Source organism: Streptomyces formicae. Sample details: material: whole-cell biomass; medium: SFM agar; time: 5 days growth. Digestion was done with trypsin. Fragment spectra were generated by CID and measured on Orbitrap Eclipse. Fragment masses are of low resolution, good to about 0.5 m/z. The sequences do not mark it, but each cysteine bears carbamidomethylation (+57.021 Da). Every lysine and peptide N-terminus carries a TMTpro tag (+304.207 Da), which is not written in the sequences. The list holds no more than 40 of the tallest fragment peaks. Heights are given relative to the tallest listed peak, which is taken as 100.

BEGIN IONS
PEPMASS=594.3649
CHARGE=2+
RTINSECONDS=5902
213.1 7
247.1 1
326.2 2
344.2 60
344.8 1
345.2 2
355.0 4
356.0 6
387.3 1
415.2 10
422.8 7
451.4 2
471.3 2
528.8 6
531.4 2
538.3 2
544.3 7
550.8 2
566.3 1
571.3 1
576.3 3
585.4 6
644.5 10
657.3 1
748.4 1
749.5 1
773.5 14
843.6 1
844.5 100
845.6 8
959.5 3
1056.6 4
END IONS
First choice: LLIAEPDL (prob. 0.75) or LLIEAPDL (prob. 0.25)
Ions assigned for the first candidate:
247.1,y2
326.2,y3-H2O
344.2,y3
531.4,b2
544.3,y5
585.4,precursor-H2O^2
644.5,b3
844.5,b5
845.6,b5+i
1056.6,b7